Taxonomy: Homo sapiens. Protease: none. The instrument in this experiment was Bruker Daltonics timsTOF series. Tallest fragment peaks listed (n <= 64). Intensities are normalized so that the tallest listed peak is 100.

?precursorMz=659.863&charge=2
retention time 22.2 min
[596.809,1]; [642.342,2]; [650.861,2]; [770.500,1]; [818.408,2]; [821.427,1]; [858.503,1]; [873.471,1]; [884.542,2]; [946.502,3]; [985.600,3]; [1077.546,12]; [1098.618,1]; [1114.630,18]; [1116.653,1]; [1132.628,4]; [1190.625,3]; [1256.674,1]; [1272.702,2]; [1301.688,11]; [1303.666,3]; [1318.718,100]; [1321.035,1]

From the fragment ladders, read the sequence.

The 2+ precursor at m/z 659.863 corresponds to a neutral mass of 1317.711 Da.

y-ion ladder, read starting at the C-terminus, from H2O plus a proton (19.018):
y(n) 818.408: +799.390 = a gap, left open
y(n) 946.502: +128.094 = K
y(n) 1077.546: +131.044 = M
y(n) 1190.625: +113.079 = L/I
From the final y ion to the whole peptide (MH+): 128.09 = K

Series: b; read from: N-terminus; start: a proton (1.007):
b(n) 770.500: +769.493 = a gap, left open
b(n) 884.542: +114.042 = N
b(n) 1114.630: +230.088 = a gap that fits E + T (order open)
MH+ minus water minus the last b ion: 186.08 = W

Across the two ladders, b 770.500 to the complement of y 818.408: 269.18 = a gap that fits L/I + R (order open)

Partial sequence: KLMK(269.18 Da)N(230.088 Da)W. Mass does not tell L from I, so L stands for either.

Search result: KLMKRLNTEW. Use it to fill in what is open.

RL weighs 269.185, for the gap of 269.18.
TE weighs 230.090, for the gap of 230.088.
Calculated mass 1317.723 Da; observed 1317.711 Da.

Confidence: 99%
Matched peaks:
mz,ion
650.861,p-18^2+
770.500,b6
818.408,y6
884.542,b7
946.502,y7
1077.546,y8
1114.630,b9
1190.625,y9
1318.718,p